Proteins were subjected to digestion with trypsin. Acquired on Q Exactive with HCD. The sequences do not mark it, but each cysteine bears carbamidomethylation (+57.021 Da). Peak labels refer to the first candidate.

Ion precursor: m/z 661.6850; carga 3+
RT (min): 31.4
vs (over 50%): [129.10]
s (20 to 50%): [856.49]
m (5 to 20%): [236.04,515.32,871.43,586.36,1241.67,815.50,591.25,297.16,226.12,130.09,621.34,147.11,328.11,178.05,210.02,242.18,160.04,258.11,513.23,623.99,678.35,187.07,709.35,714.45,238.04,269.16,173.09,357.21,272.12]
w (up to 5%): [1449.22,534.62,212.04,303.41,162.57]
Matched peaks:
147.11  y1
515.32  y5
586.36  y6
714.45  y7
815.50  y8
1241.67  y12
621.34  y12^2
678.35  y13^2
871.43  y17^2
623.99  y18^3
242.18  b2
357.21  b3
129.10  y1-H2O
130.09  y1-NH3
258.11  int(DAA)
272.12  int(AAE)
328.11  int(PDD)
Best hit: LKDAAENPDDVTKAPTAVK
ID confidence: near certain, 99%
Modified residues: none
Formula: C85H143N23O31
Monoisotopic mass: 1982.0320 Da
Error: +0.6 ppm
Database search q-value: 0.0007
Neutral mass: 1982.033 Da
Order not shown by the fragments: A4-E6, P8-V11, P15-V18